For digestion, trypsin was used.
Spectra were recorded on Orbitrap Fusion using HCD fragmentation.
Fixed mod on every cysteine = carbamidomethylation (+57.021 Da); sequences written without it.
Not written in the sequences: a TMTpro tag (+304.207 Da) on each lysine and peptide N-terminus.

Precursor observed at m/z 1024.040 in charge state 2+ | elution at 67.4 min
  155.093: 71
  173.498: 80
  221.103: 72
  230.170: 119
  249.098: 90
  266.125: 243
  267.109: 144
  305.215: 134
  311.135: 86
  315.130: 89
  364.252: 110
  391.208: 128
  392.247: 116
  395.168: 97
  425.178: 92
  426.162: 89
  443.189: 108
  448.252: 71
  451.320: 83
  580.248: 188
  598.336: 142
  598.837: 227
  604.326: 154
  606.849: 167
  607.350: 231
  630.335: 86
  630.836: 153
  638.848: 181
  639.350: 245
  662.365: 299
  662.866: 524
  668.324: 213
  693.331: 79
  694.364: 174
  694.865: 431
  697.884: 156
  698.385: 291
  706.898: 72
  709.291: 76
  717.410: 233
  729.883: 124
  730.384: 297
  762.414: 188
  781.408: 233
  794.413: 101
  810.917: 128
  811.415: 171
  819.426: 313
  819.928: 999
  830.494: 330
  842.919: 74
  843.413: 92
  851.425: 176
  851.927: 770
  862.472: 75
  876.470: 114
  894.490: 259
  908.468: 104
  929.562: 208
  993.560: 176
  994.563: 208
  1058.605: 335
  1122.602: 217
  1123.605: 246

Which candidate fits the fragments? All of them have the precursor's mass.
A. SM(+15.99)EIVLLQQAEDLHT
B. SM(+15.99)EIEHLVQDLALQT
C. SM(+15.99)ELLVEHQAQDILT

C: SM(+15.99)ELLVEHQAQDILT.

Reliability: confident, 99%
Fragment assignments: 1058.605 (b7-CH4SO), 830.494 (b5-CH4SO), 894.490 (b5), 1123.605 (b7 isotope), 781.408 (b4), 717.410 (b4-CH4SO), 1122.602 (b7), 668.324 (b3), 994.563 (b6 isotope), 929.562 (b6-CH4SO), 993.560 (b6), 851.425 (b12 2+), 694.364 (b9 2+), 604.326 (b3-CH4SO), 305.215 (whole tag), 729.883 (b10 2+), 392.247 (b1), 364.252 (a1), 843.413 (b12-NH3 2+ isotope), 630.335 (b8 2+), 842.919 (b12-NH3 2+)